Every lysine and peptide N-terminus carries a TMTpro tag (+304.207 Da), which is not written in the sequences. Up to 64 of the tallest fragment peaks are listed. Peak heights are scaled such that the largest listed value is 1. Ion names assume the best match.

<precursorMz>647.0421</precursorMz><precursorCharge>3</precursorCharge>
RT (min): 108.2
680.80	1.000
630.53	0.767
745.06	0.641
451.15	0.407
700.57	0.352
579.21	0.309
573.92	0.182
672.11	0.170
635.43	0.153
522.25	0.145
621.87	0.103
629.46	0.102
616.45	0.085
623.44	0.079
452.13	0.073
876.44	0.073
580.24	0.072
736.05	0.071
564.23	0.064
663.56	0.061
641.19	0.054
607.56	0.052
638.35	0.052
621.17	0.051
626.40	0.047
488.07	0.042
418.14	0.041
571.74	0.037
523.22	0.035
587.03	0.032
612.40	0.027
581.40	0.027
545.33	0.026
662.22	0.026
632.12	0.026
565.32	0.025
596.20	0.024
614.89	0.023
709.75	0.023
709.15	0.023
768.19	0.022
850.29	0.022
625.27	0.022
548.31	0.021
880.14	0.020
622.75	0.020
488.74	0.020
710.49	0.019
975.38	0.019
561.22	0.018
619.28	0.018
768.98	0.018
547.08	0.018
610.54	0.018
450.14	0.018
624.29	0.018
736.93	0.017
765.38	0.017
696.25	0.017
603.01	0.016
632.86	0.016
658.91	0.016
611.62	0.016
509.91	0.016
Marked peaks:
451.15  y1
522.25  y2
579.21  y3
564.23  b3
876.44  b6
573.92  b9^2
630.53  b10^2
680.80  b11^2
745.06  b13^2
672.11  b11-H2O^2
700.57  b12-H2O^2
452.13  y1+i
523.22  y2+i
565.32  b3+i
580.24  y3+i
Call: ASTPSQVNGITGAK
Est. probability: 99%
Molecular formula: C71[13C]14H145N19[15N]4O27
Calculated mass: 1938.1031 Da
Share of listed intensity explained: 71%
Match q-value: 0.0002
Source protein: Myb-binding protein 1A (Mybbp1a, Q7TPV4)
Location: 1230-1243
Observed mass: 1938.104 Da

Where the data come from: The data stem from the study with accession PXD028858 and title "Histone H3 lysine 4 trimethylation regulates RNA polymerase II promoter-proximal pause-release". The specimen is from Mus musculus. Sample conditions: strain: E14 embryonic stem cells, DPY30-mAID; material: cells; extract: immunoprecipitate; mixed conditions: vehicle (DMSO) 0 h and auxin 8 h; anti-RNA polymerase II and IgG control pull-downs. Digestion enzyme: trypsin. Tandem mass spectra were obtained on Orbitrap Fusion Lumos by means of CID fragmentation. Fragment tolerance: 0.5 m/z.